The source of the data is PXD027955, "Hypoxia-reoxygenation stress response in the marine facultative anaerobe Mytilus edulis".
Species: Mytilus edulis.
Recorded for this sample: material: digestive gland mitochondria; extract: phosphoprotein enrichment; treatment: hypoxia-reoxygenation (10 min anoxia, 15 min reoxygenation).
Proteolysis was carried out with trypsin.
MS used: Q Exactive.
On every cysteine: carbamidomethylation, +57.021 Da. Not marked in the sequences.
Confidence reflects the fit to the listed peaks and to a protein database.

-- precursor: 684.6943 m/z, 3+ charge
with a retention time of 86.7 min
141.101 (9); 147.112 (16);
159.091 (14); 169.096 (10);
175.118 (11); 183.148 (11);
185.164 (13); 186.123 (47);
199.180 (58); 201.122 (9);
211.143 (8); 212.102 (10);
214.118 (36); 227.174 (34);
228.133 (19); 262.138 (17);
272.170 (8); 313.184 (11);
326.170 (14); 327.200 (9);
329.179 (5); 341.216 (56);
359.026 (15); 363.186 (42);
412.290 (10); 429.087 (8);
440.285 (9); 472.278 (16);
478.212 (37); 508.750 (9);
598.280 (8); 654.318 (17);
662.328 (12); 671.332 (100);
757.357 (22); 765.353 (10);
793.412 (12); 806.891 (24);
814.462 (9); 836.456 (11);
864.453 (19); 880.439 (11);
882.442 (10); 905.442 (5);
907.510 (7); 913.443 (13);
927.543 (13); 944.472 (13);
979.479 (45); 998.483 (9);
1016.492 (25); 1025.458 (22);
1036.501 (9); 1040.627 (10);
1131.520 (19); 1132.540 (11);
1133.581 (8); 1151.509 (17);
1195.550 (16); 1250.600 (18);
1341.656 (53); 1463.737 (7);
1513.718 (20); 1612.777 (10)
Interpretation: IINVVGDPIDERGPVN(deam)TDK
How sure: 99%
Mods: deamidation on N16 | Molecular formula: C88H146N24O32 | Theoretical neutral mass: 2051.0535 Da | Bonds covered: 11 of 18 | Observed mass: 2051.061 Da
Fragment ions: y1 147.112, internal-PI-CO 183.148, internal-NV-CO 186.123, a2 199.180, internal-PI 211.143, internal-NV 214.118, b2 227.174, internal-IN 228.133, y2 262.138, internal-NVV 313.184, internal-DPI 326.170, internal-INV 327.200, b3 341.216, y3 363.186, a4 412.290, b4 440.285, y4 478.212, y9^2 508.750, y12-H2O^2 662.328, y12^2 671.332, y14^2 757.357, y15^2 806.891, y17^2 913.443, b18-H2O^2 944.472, y9-H2O 998.483, y9 1016.492, y10 1131.520, y12 1341.656, y14 1513.718, y15 1612.777